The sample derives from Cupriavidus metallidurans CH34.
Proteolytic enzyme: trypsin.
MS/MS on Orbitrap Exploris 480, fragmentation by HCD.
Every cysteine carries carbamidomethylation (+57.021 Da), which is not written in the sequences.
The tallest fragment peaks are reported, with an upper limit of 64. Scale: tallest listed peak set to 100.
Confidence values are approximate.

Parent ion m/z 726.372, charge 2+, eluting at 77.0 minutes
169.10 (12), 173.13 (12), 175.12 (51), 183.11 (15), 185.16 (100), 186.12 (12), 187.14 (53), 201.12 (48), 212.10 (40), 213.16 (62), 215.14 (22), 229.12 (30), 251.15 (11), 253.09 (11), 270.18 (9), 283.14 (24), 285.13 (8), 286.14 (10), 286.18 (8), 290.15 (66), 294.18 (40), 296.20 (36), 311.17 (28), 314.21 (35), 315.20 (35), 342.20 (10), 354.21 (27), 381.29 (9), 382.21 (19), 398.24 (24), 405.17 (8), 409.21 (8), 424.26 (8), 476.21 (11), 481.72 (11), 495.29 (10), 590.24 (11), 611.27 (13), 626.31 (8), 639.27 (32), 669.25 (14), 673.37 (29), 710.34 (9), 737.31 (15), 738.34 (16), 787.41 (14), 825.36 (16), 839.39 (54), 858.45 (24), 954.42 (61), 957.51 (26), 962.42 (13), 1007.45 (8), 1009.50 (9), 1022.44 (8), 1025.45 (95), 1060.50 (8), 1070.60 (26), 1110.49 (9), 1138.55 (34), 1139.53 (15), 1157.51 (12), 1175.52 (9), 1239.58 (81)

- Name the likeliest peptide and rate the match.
  IVTLADTVYADDR
Match probability: 0.99
Alternatives: -

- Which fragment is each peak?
  y_1	175.12
y_2	290.15
y_3	405.17
y_4	476.21
y_5	639.27
y_6	738.34
y_7	839.39
y_8	954.42
y_9	1025.45
y_10	1138.55
y_11	1239.58
b_2	213.16
b_3	314.21
y_9-H2O	1007.45
b_3-H2O	296.20
a_2	185.16
VT-CO internal	173.13
VT-H2O internal	183.11
TL-CO internal	187.14
VT internal	201.12
TL internal	215.14
TLA internal	286.18
Probable second peptide in the scan: APNVLVANPNFPAK, charge 2, m/z 726.40; its peaks: b_2 169.10, b_3 283.14, y_3 315.20, b_4 382.21, b_5 495.29, y_6 673.37, y_7 787.41, y_8 858.45, y_9 957.51, y_10 1070.60